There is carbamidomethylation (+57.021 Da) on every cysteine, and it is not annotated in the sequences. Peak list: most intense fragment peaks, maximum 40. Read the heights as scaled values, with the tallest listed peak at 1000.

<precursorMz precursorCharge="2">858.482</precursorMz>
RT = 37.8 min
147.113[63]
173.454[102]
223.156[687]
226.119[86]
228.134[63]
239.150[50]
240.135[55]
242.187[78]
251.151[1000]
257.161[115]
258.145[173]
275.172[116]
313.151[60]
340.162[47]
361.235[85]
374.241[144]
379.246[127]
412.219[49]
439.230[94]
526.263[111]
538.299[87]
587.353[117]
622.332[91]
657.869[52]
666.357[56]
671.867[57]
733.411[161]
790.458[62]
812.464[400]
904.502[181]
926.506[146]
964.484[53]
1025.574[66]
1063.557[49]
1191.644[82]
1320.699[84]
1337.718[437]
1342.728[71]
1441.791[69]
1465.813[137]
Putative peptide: HLKPSQVNPQGGVVQK
Estimated probability: 99%
Mods: none
Molecular formula: C75H126N24O22
Cleavages seen: 10 of 15
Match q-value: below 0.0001
Species: Fusobacterium nucleatum
Fragment annotation:
y1+: 147.113
a2+: 223.156
internal PQ: 226.119
internal QV: 228.134
internal LK: 242.187
b2+: 251.151
y2-H2O+: 257.161
y2-NH3+: 258.145
y2+: 275.172
internal PSQ: 313.151
internal NPQ: 340.162
b3-H2O+: 361.235
y3+: 374.241
b3+: 379.246
internal PSQV: 412.219
internal QVNP: 439.230
internal PSQVN: 526.263
internal PQGGVV: 538.299
y6+: 587.353
b12++: 622.332
b13++: 671.867
y14++: 733.411
b7+: 790.458
y8+: 812.464
b8+: 904.502
y9+: 926.506
y10+: 1025.574
y13-NH3+: 1320.699
y13+: 1337.718
b13+: 1342.728
b14+: 1441.791
y14+: 1465.813

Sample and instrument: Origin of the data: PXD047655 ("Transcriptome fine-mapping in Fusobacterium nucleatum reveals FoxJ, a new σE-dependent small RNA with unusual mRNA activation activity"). Sampled organism(s): Fusobacterium nucleatum subsp. nucleatum ATCC 23726. Sample details: strain: ATCC 23726; material: cells; genome: NZ_CP028109.1. The peptides result from digestion with trypsin. Instrument: Orbitrap Fusion; fragmentation: HCD.